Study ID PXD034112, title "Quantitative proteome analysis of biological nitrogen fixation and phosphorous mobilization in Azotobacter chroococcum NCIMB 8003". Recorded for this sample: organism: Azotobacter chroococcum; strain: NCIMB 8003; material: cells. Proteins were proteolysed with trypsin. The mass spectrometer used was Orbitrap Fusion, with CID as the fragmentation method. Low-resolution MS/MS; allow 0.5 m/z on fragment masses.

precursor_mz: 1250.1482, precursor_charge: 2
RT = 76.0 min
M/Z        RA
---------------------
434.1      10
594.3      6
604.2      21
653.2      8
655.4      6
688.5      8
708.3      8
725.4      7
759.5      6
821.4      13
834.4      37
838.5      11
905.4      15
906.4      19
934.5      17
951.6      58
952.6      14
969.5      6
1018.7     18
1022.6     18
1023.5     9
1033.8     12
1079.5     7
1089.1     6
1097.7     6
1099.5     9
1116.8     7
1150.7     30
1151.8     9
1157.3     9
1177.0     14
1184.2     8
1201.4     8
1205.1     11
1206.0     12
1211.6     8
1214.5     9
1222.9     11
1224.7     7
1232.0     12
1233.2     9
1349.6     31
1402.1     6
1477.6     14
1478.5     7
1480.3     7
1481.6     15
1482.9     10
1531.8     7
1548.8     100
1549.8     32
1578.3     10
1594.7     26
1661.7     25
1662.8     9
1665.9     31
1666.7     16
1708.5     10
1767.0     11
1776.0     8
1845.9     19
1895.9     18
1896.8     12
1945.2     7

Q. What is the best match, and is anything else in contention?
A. QQNALVALIAQDSELATEGLSAEQ (almost certain)

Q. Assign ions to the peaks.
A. 434.1 y(4), 604.2 y(6), 708.3 b(7)-17, 725.4 b(7), 821.4 b(8)-17, 834.4 y(8), 838.5 b(8), 905.4 y(9), 934.5 b(9)-17, 951.6 b(9), 952.6 b(9) isotope, 1018.7 y(10), 1022.6 b(10), 1023.5 b(10) isotope, 1150.7 b(11), 1151.8 b(11) isotope, 1349.6 y(13), 1477.6 y(14), 1478.5 y(14) isotope, 1481.6 b(14), 1531.8 y(15)-17, 1548.8 y(15), 1549.8 y(15) isotope, 1594.7 b(15), 1661.7 y(16), 1662.8 y(16) isotope, 1665.9 b(16), 1666.7 b(16) isotope, 1767.0 b(17), 1845.9 y(18), 1895.9 b(18), 1896.8 b(18) isotope

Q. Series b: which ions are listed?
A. b7, b8, b9, b10, b11, b14, b15, b16, b17 and b18.

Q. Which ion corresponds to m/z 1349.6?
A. The peak at m/z 1349.6 belongs to y(13), i.e. the last 13 residues (DSELATEGLSAEQ), charge 1+.

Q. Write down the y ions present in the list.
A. y4, y6, y8, y9, y10, y13, y14, y15, y16 and y18.

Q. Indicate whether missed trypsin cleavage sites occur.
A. No missed sites.